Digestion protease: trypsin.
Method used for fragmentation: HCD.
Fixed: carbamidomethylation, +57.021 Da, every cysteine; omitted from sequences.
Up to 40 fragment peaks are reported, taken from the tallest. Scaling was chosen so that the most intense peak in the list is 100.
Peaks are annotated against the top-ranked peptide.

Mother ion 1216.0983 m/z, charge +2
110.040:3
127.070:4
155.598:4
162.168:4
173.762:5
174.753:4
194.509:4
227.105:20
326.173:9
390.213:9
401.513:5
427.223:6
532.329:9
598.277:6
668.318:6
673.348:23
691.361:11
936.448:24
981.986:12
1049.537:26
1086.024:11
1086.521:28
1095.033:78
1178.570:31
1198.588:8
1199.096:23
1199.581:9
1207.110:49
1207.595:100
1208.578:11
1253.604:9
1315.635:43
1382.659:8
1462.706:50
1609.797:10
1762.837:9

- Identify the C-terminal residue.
  R = arginine.

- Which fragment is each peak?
  390.21 y3 | 936.45 y7 | 1049.54 y8 | 1178.57 y9 | 1315.64 y10 | 1462.71 y11 | 1762.84 y14 | 981.99 y16²⁺ | 1095.03 y18²⁺ | 1253.60 b11 | 1382.66 b12 | 1609.80 b14 | 1086.02 y18-H2O²⁺ | 1086.52 y18-NH3²⁺ | 1207.11 precursor-H2O²⁺ | 1207.60 precursor-NH3²⁺ | 227.11 PE internal | 326.17 PEV internal | 427.22 PEVT internal

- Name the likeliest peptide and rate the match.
  1. ELPEVTNSVFHEINM[+15.9949]WVSQR | 0.98

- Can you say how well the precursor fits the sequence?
  The m/z should be 1216.0892 in theory, so the error is +7.5 ppm.